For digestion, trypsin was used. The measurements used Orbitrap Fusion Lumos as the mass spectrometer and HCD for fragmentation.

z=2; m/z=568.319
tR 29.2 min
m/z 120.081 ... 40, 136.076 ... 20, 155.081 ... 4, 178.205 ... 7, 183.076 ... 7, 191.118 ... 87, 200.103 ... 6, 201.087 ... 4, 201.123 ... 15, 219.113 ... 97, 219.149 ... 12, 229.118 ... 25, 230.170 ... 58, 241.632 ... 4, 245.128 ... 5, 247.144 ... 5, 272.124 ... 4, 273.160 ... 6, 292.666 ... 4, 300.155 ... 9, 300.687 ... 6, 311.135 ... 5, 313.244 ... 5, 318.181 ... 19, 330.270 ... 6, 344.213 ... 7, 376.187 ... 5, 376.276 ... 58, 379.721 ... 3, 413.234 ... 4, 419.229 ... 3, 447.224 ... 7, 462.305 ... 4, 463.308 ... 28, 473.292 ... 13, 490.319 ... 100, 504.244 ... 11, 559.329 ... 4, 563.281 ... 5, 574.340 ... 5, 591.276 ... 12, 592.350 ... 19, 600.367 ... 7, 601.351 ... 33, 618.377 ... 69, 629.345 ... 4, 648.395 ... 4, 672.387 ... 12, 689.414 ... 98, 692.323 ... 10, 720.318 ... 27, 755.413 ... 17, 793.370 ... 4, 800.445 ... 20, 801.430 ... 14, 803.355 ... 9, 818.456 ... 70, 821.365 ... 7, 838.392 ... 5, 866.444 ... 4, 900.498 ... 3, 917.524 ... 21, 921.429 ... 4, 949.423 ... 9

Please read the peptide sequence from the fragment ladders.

Precursor record: m/z 568.319 | charge 2+ | neutral mass 1134.623 Da.

Series: y; read from: C-terminus; start: water plus a proton (19.018):
y1 376.276: +357.258 = K(+229.16)
y2 490.319: +114.043 = N
y3 618.377: +128.058 = Q
y4 689.414: +71.037 = A
y5 818.456: +129.042 = E
y6 917.524: +99.068 = V
From: last y ion; to: whole peptide (MH+); difference: 218.11 = a gap that fits A + F (order open)

From the N-terminus, the b series, with one proton (1.007) as its origin:
b2 219.113: +218.106 = a gap that fits A + F (order open)
b3 318.181: +99.068 = V
b4 447.224: +129.043 = E

So far the sequence reads <gap 218.106>VEAQNK(tmt), with masses in place of the unread parts.

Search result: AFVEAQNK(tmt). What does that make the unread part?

The gap of 218.106 is AF, calculated 218.106.
Its calculated mass is 1134.624 Da, and the precursor gives 1134.623.

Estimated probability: 99%
Explained peaks: y(2) at 490.32, y(4) at 689.41, b(2) at 219.11, a(2) at 191.12, y(5) at 818.46, y(3) at 618.38, tag ion at 230.17, y(1) at 376.28, immonium F at 120.08, y(3)-17 at 601.35, int. VE at 229.12, y(6) at 917.52, y(5)-18 at 800.45, b(3) at 318.18, int. VE-28 at 201.12, y(5)-17 at 801.43, y(2)-17 at 473.29, int. FV-28 at 219.15, y(4)-17 at 672.39, int. VEA at 300.16, int. EA-18 at 183.08, y(3)-18 at 600.37, b(4) at 447.22, int. AQ at 200.10, int. FV at 247.14, int. FVE at 376.19, int. EA at 201.09, y(6)-17 at 900.50, a(4) at 419.23